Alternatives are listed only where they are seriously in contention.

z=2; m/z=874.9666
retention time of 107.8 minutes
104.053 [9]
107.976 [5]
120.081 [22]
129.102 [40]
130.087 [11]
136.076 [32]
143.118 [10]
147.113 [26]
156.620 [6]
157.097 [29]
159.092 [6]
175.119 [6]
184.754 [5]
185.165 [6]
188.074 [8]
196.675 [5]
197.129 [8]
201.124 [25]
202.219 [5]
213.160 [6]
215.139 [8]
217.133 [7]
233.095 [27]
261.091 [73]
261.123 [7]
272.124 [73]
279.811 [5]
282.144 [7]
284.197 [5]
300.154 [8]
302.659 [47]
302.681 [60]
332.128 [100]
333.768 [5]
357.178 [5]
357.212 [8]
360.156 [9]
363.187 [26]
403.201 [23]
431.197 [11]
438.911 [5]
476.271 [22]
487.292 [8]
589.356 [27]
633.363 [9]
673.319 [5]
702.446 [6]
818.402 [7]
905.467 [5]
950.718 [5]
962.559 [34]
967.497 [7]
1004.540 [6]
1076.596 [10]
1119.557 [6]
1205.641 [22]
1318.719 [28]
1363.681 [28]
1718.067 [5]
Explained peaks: {"M immonium": 104.053, "y_1-H2O": 129.102, "y_1-NH3": 130.087, "Y immonium": 136.076, "y_1": 147.113, "internal-VL-CO": 185.165, "internal-LT-H2O": 197.129, "internal-VL": 213.160, "internal-LT": 215.139, "a_2": 233.095, "b_2": 261.091, "internal-PY": 261.123, "internal-EAV-H2O": 282.144, "internal-AVL": 284.197, "internal-EAV": 300.154, "b_3": 332.128, "internal-LEN": 357.178, "y_3": 363.187, "a_4": 403.201, "b_4": 431.197, "y_4": 476.271, "internal-PYIL": 487.292, "y_5": 589.356, "b_6": 673.319, "y_6": 702.446, "y_8": 962.559, "y_9": 1076.596, "y_10": 1205.641, "y_11": 1318.719}
Match: MEAVLENPYILLTDK (99%)
PTMs: none | Elemental formula: C79H129N17O25S | Explained intensity: 58% | Neutral mass: 1747.919 Da | Residues the ladder does not order: M1-E2, P8-Y9, T13-D14

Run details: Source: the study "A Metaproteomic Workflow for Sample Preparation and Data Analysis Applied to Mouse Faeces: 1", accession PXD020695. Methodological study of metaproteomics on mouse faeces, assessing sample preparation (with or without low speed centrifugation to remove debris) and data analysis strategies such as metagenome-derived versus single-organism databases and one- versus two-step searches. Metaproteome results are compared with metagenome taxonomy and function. Sample conditions: organism: mouse gut metagenome; material: faeces. Enzymatic digestion was performed using trypsin. Run on Q Exactive HF, fragmented with HCD.